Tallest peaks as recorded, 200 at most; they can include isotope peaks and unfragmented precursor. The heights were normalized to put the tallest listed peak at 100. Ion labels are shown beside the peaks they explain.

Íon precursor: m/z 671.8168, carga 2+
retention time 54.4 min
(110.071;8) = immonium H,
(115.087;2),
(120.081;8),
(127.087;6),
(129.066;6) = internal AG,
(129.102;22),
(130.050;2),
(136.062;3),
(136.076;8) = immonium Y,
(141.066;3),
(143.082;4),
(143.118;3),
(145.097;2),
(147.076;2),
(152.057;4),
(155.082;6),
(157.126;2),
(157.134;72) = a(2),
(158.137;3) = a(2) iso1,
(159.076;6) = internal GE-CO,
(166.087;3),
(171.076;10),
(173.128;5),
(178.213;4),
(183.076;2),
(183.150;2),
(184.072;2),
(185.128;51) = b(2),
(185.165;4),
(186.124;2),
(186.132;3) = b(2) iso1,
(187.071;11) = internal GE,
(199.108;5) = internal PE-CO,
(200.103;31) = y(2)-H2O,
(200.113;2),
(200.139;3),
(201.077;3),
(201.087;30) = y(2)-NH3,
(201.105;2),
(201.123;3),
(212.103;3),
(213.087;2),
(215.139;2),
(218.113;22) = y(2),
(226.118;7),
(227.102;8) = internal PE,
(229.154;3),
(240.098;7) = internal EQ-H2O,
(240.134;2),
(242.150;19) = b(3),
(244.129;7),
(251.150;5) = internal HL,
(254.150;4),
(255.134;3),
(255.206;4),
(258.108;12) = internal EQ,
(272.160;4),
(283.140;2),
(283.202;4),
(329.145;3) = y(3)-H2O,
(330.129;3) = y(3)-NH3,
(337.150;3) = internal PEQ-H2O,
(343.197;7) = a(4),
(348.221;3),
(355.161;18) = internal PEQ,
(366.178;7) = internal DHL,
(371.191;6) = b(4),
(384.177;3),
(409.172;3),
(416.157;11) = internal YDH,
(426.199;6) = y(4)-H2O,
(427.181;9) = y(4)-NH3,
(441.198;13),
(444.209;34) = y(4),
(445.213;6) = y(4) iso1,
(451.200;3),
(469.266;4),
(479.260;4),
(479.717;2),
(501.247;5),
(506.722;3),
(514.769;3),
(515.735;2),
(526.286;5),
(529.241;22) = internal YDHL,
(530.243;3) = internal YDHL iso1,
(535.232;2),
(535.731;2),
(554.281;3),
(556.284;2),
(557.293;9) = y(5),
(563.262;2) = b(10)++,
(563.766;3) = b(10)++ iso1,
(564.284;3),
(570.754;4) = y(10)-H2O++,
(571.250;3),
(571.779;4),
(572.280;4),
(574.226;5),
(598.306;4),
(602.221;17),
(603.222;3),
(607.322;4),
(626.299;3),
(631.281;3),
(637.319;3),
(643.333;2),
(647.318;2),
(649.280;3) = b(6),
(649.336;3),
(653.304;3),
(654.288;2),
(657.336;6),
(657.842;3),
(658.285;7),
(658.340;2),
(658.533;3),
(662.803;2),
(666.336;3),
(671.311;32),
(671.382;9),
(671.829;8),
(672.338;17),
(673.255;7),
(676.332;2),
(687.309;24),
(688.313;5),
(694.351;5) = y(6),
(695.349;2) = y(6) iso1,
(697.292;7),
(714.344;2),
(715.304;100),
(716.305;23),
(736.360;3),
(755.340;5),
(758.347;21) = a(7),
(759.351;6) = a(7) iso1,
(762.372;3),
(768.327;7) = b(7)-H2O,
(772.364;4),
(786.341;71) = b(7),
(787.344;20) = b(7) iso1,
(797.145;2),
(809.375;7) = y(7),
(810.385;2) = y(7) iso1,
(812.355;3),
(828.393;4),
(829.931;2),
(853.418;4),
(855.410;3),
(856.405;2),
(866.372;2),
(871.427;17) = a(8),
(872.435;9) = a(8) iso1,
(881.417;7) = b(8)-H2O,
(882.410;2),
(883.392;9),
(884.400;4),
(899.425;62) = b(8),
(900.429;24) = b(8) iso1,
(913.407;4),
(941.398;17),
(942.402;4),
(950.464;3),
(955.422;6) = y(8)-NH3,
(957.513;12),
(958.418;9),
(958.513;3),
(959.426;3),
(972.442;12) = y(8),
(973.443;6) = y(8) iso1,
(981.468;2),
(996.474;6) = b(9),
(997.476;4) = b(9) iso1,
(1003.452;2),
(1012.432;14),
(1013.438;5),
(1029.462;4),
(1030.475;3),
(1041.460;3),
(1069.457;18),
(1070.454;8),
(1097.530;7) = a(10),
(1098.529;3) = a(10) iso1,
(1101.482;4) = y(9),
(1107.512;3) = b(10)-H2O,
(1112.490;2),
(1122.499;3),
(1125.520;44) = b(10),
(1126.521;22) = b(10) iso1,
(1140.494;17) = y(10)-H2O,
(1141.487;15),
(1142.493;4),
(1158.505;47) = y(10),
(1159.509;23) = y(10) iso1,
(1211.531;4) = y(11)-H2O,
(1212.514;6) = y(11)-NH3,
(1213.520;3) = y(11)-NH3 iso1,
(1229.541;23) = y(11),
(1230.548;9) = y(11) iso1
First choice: LAGEYDHLPEQA
Confidence: 99%
PTMs: none
Theoretical neutral mass: 1341.6201 Da
Precursor error: -0.8 ppm
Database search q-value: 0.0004
Protein: ATP synthase F(1) complex subunit beta, mitochondrial (ATP5F1B, P06576)
Species: Homo sapiens
Neutral mass: 1341.619 Da
Order not shown by the fragments: Q11-A12

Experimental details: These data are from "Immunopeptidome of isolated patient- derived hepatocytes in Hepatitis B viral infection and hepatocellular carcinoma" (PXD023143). The sample analysed here came from Homo sapiens. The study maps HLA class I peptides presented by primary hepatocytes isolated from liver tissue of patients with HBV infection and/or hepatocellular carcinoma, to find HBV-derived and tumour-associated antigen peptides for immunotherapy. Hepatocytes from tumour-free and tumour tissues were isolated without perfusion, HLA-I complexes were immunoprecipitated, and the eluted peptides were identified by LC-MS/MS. Sample preparation did not include digestion with a protease. Which instrument and fragmentation? Orbitrap Fusion Lumos and HCD.